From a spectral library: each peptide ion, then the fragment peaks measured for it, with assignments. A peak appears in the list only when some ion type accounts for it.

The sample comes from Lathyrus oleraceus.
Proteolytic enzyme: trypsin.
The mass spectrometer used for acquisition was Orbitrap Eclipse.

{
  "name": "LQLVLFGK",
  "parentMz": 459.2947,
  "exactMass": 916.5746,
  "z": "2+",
  "mz": [84.044, 84.080, 86.096, 101.071, 120.081, 129.102, 130.086, 147.113, 185.165, 186.124, 204.134, 213.160, 214.155, 224.140, 225.124, 233.165, 242.150, 261.160, 318.182, 326.244, 333.193, 341.219, 351.203, 355.234, 360.229, 417.250, 437.276, 454.303, 464.287, 473.313, 563.355, 676.439, 787.471, 804.497],
  "intensity": [6, 10, 100, 1, 17, 17, 7, 11, 11, 6, 34, 19, 7, 2, 22, 5, 52, 3, 3, 18, 2, 4, 64, 8, 3, 3, 7, 2, 43, 2, 29, 76, 25, 12],
  "assignment": ["imm(Q-NH3)", "imm(K-NH3)", "imm(L/I)", "imm(Q)", "imm(F)", "y1-H2O", "y1-NH3", "y1", "internal-LV-CO", "y2-H2O", "y2", "internal-LV", "a2", "b2-H2O", "b2-NH3", "internal-LF-CO", "b2", "internal-LF", "internal-LFG", "internal-LVL", "y3-H2O", "internal-QLV", "y3", "b3", "internal-VLF", "internal-VLFG", "b4-NH3", "b4", "y4", "internal-LVLF", "y5", "y6", "y7-NH3", "y7"]
}
Confidence: firm

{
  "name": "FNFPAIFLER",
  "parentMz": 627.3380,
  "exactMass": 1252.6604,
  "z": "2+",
  "mz": [120.081, 141.102, 169.097, 175.119, 233.165, 234.124, 245.092, 261.159, 262.119, 282.180, 287.134, 316.166, 392.160, 409.186, 417.249, 423.248, 429.249, 496.783, 547.291, 564.315, 677.399, 748.435, 828.465, 845.487, 992.555, 1106.592],
  "intensity": [33, 2, 3, 5, 3, 9, 12, 1, 50, 4, 1, 2, 1, 5, 2, 14, 3, 7, 2, 13, 12, 21, 2, 100, 24, 4],
  "assignment": ["imm(F)", "internal-PA-CO", "internal-PA", "y1", "internal-IF-CO", "a2", "b2-NH3", "internal-IF", "b2", "internal-PAI", "y2-NH3", "internal-FPA", "b3-NH3", "b3", "y3", "y7(2+)", "internal-FPAI", "y8(2+)", "y4-NH3", "y4", "y5", "y6", "y7-NH3", "y7", "y8", "y9"]
}
Confidence: firm

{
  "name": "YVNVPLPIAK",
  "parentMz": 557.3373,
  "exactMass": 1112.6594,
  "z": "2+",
  "mz": [84.080, 86.096, 87.055, 129.102, 130.086, 136.075, 147.113, 183.149, 186.124, 197.128, 200.139, 201.124, 211.144, 214.119, 218.150, 235.144, 263.139, 282.181, 308.197, 313.187, 319.717, 377.182, 410.280, 421.282, 428.287, 448.256, 476.252, 492.319, 541.370, 638.424, 737.493, 834.508, 851.534, 950.605],
  "intensity": [6, 12, 3, 9, 4, 60, 8, 6, 16, 4, 3, 3, 4, 7, 9, 74, 24, 7, 2, 2, 2, 42, 2, 5, 51, 8, 4, 8, 4, 100, 12, 4, 45, 3],
  "assignment": ["imm(K-NH3)", "imm(L/I)", "imm(N)", "y1-H2O", "y1-NH3", "imm(Y)", "y1", "internal-PL-CO", "internal-VN-CO", "internal-VP", "y2-H2O", "y2-NH3", "internal-PL", "internal-VN", "y2", "a2", "b2", "internal-PIA", "internal-PLP", "internal-VNV", "y6(2+)", "b3", "y4-H2O", "internal-PLPI", "y4", "a4", "b4", "internal-PLPIA", "y5", "y6", "y7", "y8-NH3", "y8", "y9"]
}
Confidence: firm